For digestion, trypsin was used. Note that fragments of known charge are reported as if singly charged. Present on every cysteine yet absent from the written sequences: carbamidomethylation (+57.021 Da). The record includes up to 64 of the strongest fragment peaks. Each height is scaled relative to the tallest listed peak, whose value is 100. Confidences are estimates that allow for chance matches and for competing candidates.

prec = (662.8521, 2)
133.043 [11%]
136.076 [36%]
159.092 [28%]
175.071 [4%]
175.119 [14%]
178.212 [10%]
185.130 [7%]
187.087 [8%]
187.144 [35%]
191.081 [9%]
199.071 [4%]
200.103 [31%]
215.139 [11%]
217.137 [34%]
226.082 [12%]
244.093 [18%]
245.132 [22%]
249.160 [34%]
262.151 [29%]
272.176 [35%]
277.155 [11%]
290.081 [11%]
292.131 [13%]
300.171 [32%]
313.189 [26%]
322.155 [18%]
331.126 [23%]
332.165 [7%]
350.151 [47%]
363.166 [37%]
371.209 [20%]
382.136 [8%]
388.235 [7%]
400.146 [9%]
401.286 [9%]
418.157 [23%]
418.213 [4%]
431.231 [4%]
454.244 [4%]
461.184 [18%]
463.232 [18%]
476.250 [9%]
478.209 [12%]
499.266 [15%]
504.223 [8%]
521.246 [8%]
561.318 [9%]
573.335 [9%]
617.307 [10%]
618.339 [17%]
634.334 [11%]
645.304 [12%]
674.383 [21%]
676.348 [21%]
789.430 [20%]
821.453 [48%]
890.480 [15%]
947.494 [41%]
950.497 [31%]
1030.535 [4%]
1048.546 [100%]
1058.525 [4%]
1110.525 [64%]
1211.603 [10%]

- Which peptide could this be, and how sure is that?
  IYTGTIDCLLR (confidence 0.99)

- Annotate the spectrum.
  * 133.04 = imm C(cam)
* 136.08 = imm Y
* 175.12 = y1
* 249.16 = a2
* 277.16 = b2
* 401.29 = y3
* 561.32 = y4
* 676.35 = y5
* 789.43 = y6
* 890.48 = y7
* 947.49 = y8
* 1030.54 = y9-H2O
* 1048.55 = y9
* 1211.60 = y10

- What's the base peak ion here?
  It is y9 at m/z 1048.546: the last 9 residues (TGTIDCLLR), charge 1+.

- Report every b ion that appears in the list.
  b2.